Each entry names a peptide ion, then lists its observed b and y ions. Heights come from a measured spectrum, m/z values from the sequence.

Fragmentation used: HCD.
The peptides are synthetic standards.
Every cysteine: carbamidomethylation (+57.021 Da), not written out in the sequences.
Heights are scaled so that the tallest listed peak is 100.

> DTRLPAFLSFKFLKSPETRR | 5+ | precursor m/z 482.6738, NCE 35
MZ=175.119 i=33 id=y(1)+;
MZ=187.095 i=1 id=b(3)++;
MZ=216.638 i=28 id=y(3)++;
MZ=217.082 i=3 id=b(2)+;
MZ=243.637 i=2 id=b(4)++;
MZ=292.164 i=23 id=b(5)++;
MZ=327.682 i=8 id=b(6)++;
MZ=329.685 i=9 id=y(5)++;
MZ=373.183 i=32 id=b(3)+;
MZ=378.552 i=3 id=y(9)+++;
MZ=401.216 i=4 id=b(7)++;
MZ=421.251 i=18 id=y(10)+++;
MZ=432.268 i=4 id=y(3)+;
MZ=437.249 i=23 id=y(7)++;
MZ=470.273 i=21 id=y(11)+++;
MZ=486.267 i=62 id=b(4)+;
MZ=493.791 i=37 id=y(8)++;
MZ=499.284 i=99 id=y(12)+++;
MZ=536.979 i=58 id=y(13)+++;
MZ=561.310 i=2 id=y(4)+;
MZ=567.325 i=100 id=y(9)++;
MZ=583.320 i=2 id=b(5)+;
MZ=586.002 i=32 id=y(14)+++;
MZ=609.681 i=8 id=y(15)+++;
MZ=631.372 i=45 id=y(10)++;
MZ=654.357 i=60 id=b(6)+;
MZ=704.907 i=18 id=y(11)++;
MZ=745.395 i=4 id=y(6)+;
MZ=748.423 i=47 id=y(12)++;
MZ=801.425 i=24 id=b(7)+;
MZ=804.965 i=9 id=y(13)++;
MZ=878.499 i=2 id=y(14)++

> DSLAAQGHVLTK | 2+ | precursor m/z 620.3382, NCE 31
MZ=147.113 i=21 id=y(1)+;
MZ=203.066 i=30 id=b(2)+;
MZ=248.160 i=31 id=y(2)+;
MZ=316.150 i=61 id=b(3)+;
MZ=361.245 i=23 id=y(3)+;
MZ=387.187 i=47 id=b(4)+;
MZ=391.730 i=5 id=y(7)++;
MZ=427.248 i=20 id=y(8)++;
MZ=440.220 i=7 id=b(9)++;
MZ=458.225 i=15 id=b(5)+;
MZ=460.313 i=15 id=y(4)+;
MZ=462.767 i=40 id=y(9)++;
MZ=519.309 i=29 id=y(10)++;
MZ=547.285 i=1 id=b(11)++;
MZ=562.825 i=8 id=y(11)++;
MZ=586.283 i=3 id=b(6)+;
MZ=597.372 i=13 id=y(5)+;
MZ=643.305 i=3 id=b(7)+;
MZ=654.393 i=57 id=y(6)+;
MZ=780.363 i=11 id=b(8)+;
MZ=782.452 i=47 id=y(7)+;
MZ=853.489 i=100 id=y(8)+;
MZ=879.432 i=17 id=b(9)+;
MZ=924.526 i=85 id=y(9)+;
MZ=992.516 i=13 id=b(10)+;
MZ=1037.610 i=7 id=y(10)+;
MZ=1093.564 i=3 id=b(11)+

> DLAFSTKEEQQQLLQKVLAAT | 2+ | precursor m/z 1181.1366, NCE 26
MZ=300.155 i=6 id=b(3)+;
MZ=447.224 i=7 id=b(4)+;
MZ=474.292 i=3 id=y(5)+;
MZ=602.387 i=14 id=y(6)+;
MZ=703.333 i=4 id=b(12)++;
MZ=730.446 i=15 id=y(7)+;
MZ=759.875 i=7 id=b(13)++;
MZ=816.417 i=4 id=b(14)++;
MZ=843.530 i=7 id=y(8)+;
MZ=863.989 i=5 id=y(15)++;
MZ=880.447 i=5 id=b(15)++;
MZ=892.441 i=5 id=b(8)+;
MZ=944.494 i=4 id=b(16)++;
MZ=956.614 i=4 id=y(9)+;
MZ=958.028 i=6 id=y(17)++;
MZ=994.028 i=71 id=b(17)++;
MZ=1021.484 i=8 id=b(9)+;
MZ=1031.563 i=8 id=y(18)++;
MZ=1050.570 i=86 id=b(18)++;
MZ=1067.081 i=9 id=y(19)++;
MZ=1086.089 i=72 id=b(19)++;
MZ=1121.608 i=100 id=b(20)++;
MZ=1123.623 i=21 id=y(20)++;
MZ=1149.542 i=6 id=b(10)+

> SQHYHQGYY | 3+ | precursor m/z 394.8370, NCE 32
MZ=182.081 i=100 id=y(1)+;
MZ=216.098 i=25 id=b(2)+;
MZ=327.143 i=19 id=b(5)++;
MZ=345.145 i=6 id=y(2)+;
MZ=353.157 i=32 id=b(3)+;
MZ=391.172 i=28 id=b(6)++;
MZ=402.166 i=5 id=y(3)+;
MZ=419.683 i=44 id=b(7)++;
MZ=516.220 i=21 id=b(4)+;
MZ=653.279 i=35 id=b(5)+;
MZ=781.338 i=6 id=b(6)+;
MZ=838.359 i=12 id=b(7)+

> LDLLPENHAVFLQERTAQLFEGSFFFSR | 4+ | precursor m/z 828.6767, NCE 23
MZ=175.119 i=2 id=y(1)+;
MZ=229.118 i=20 id=b(2)+;
MZ=262.151 i=5 id=y(2)+;
MZ=342.202 i=50 id=b(3)+;
MZ=352.182 i=3 id=y(5)++;
MZ=409.219 i=12 id=y(3)+;
MZ=424.208 i=2 id=y(7)++;
MZ=455.286 i=12 id=b(4)+;
MZ=551.798 i=2 id=b(10)++;
MZ=556.288 i=21 id=y(4)+;
MZ=562.264 i=4 id=y(9)++;
MZ=625.332 i=2 id=b(11)++;
MZ=681.874 i=2 id=b(12)++;
MZ=692.701 i=8 id=b(18)+++;
MZ=703.356 i=9 id=y(5)+;
MZ=730.395 i=4 id=b(19)+++;
MZ=790.388 i=9 id=y(6)+;
MZ=822.432 i=3 id=b(21)+++;
MZ=841.439 i=1 id=b(22)+++;
MZ=847.410 i=39 id=y(7)+;
MZ=911.450 i=5 id=y(15)++;
MZ=920.789 i=1 id=y(23)+++;
MZ=932.484 i=2 id=b(8)+;
MZ=953.140 i=100 id=y(24)+++;
MZ=974.518 i=4 id=b(17)++;
MZ=975.479 i=6 id=y(16)++;
MZ=976.452 i=27 id=y(8)+;
MZ=990.835 i=17 id=y(25)+++;
MZ=1003.521 i=1 id=b(9)+;
MZ=1028.529 i=22 id=y(26)+++;
MZ=1032.021 i=3 id=y(17)++;
MZ=1038.547 i=33 id=b(18)++;
MZ=1066.872 i=12 id=y(27)+++;
MZ=1095.089 i=40 id=b(19)++;
MZ=1102.589 i=3 id=b(10)+;
MZ=1105.555 i=7 id=y(18)++;
MZ=1123.521 i=9 id=y(9)+;
MZ=1155.089 i=4 id=y(19)++;
MZ=1168.624 i=12 id=b(20)++;
MZ=1190.608 i=1 id=y(20)++;
MZ=1233.145 i=3 id=b(21)++;
MZ=1249.658 i=2 id=b(11)+;
MZ=1261.656 i=4 id=b(22)++;
MZ=1305.172 i=2 id=b(23)++;
MZ=1378.706 i=1 id=b(24)++

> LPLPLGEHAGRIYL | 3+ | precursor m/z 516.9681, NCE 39
MZ=132.102 i=4 id=y(1)+;
MZ=211.144 i=86 id=b(2)+;
MZ=295.165 i=10 id=y(2)+;
MZ=324.228 i=4 id=b(3)+;
MZ=408.249 i=1 id=y(3)+;
MZ=415.238 i=38 id=y(7)++;
MZ=421.281 i=1 id=b(4)+;
MZ=479.759 i=3 id=y(8)++;
MZ=508.270 i=40 id=y(9)++;
MZ=564.350 i=2 id=y(4)+;
MZ=564.812 i=37 id=y(10)++;
MZ=613.338 i=100 id=y(11)++;
MZ=621.372 i=33 id=y(5)+;
MZ=669.880 i=7 id=y(12)++;
MZ=692.409 i=53 id=y(6)+;
MZ=718.406 i=1 id=y(13)++;
MZ=720.429 i=1 id=b(7)+;
MZ=829.468 i=41 id=y(7)+;
MZ=958.510 i=9 id=y(8)+;
MZ=1015.532 i=55 id=y(9)+;
MZ=1128.616 i=19 id=y(10)+;
MZ=1225.669 i=17 id=y(11)+;
MZ=1338.753 i=1 id=y(12)+

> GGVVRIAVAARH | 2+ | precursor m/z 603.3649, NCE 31
MZ=156.077 i=100 id=y(1)+;
MZ=214.119 i=9 id=b(3)+;
MZ=454.252 i=6 id=y(4)+;
MZ=469.288 i=9 id=b(5)+;
MZ=525.830 i=72 id=b(11)++;
MZ=553.320 i=5 id=y(5)+;
MZ=624.358 i=9 id=y(6)+;
MZ=737.442 i=7 id=y(7)+;
MZ=752.478 i=6 id=b(8)+;
MZ=823.515 i=6 id=b(9)+;
MZ=894.552 i=9 id=b(10)+

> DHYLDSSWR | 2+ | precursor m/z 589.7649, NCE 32
MZ=175.119 i=7 id=y(1)+;
MZ=253.093 i=100 id=b(2)+;
MZ=361.198 i=2 id=y(2)+;
MZ=416.156 i=28 id=b(3)+;
MZ=448.230 i=2 id=y(3)+;
MZ=529.241 i=3 id=b(4)+;
MZ=532.251 i=13 id=y(8)++;
MZ=535.262 i=32 id=y(4)+;
MZ=644.267 i=2 id=b(5)+;
MZ=650.289 i=23 id=y(5)+;
MZ=731.299 i=1 id=b(6)+;
MZ=763.373 i=44 id=y(6)+;
MZ=818.332 i=1 id=b(7)+;
MZ=926.437 i=68 id=y(7)+

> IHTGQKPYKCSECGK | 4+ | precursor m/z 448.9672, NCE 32
MZ=147.113 i=11 id=y(1)+;
MZ=204.134 i=13 id=y(2)+;
MZ=251.150 i=64 id=b(2)+;
MZ=352.198 i=7 id=b(3)+;
MZ=364.165 i=35 id=y(3)+;
MZ=370.639 i=7 id=y(6)++;
MZ=376.832 i=34 id=y(9)+++;
MZ=409.219 i=4 id=b(4)+;
MZ=434.686 i=16 id=y(7)++;
MZ=481.224 i=3 id=y(12)+++;
MZ=493.208 i=10 id=y(4)+;
MZ=514.906 i=21 id=y(13)+++;
MZ=516.218 i=23 id=y(8)++;
MZ=527.296 i=3 id=b(9)++;
MZ=537.278 i=8 id=b(5)+;
MZ=549.585 i=3 id=b(14)+++;
MZ=560.592 i=34 id=y(14)+++;
MZ=564.744 i=100 id=y(9)++;
MZ=580.240 i=31 id=y(5)+;
MZ=628.792 i=12 id=y(10)++;
MZ=692.821 i=2 id=y(11)++;
MZ=721.332 i=17 id=y(12)++;
MZ=740.270 i=48 id=y(6)+;
MZ=771.856 i=10 id=y(13)++;
MZ=868.365 i=29 id=y(7)+;
MZ=1031.428 i=13 id=y(8)+;
MZ=1128.481 i=16 id=y(9)+